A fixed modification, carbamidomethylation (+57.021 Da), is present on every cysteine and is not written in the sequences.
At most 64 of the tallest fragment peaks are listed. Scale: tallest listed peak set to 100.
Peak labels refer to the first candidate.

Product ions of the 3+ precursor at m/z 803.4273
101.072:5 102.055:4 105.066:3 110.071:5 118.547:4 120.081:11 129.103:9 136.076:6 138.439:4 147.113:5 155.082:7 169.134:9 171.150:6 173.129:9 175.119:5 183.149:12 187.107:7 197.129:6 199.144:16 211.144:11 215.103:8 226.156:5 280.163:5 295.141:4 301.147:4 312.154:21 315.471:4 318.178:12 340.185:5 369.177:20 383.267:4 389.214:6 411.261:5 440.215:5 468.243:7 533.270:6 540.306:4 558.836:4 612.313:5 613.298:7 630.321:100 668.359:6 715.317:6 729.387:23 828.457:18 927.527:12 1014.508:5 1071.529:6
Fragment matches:
y1 +K	147.113
y3 +NG	318.178
y4 +A	389.214
y6 +GS	533.270
y7 +P	630.321
y8 +V	729.387
y9 +V	828.457
y10 +V	927.527
b4	411.261
b5 +E	540.306
b6 +Q	668.359
b10	1014.508
b11 +G	1071.529
y1-H2O	129.103
y2-NH3	187.107
y3-NH3	301.147
y7-H2O	612.313
y7-NH3	613.298
b3-H2O	280.163
a2	173.129
a4	383.267
int GP	155.082
int PV-CO	169.134
int VV-CO	171.150
int PI-CO	183.149
int PV	197.129
int VV	199.144
int PI	211.144
int VD	215.103
int PVD	312.154
int PIE	340.185
int GPVD	369.177
int PIEQ	468.243
Imm-Q	101.072
Imm-E	102.055
Best candidate: LSPIEQSSTAGPVDVVVVPGSANGK (firm, 99%)
Chemical formula: C104H174N28O37
Monoisotopic mass: 2407.2595 Da
Mass error: +0.2 ppm
Matched intensity: 86%
Backbone bonds with an ion: 13 of 24

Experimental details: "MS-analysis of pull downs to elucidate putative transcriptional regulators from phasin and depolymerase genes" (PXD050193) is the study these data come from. The sample was prepared from Cupriavidus necator H16. Conditions of this sample: strain: Re2058/pCB113 (derived from H16); material: promoter pull-down eluate from crude protein extract; medium: mineral salts medium with canola oil and urea; treatment: promoter DNA pull-down. Proteins were subjected to digestion with trypsin. Mass spectrometer used: Q Exactive HF. Note that fragments of known charge are reported as if singly charged.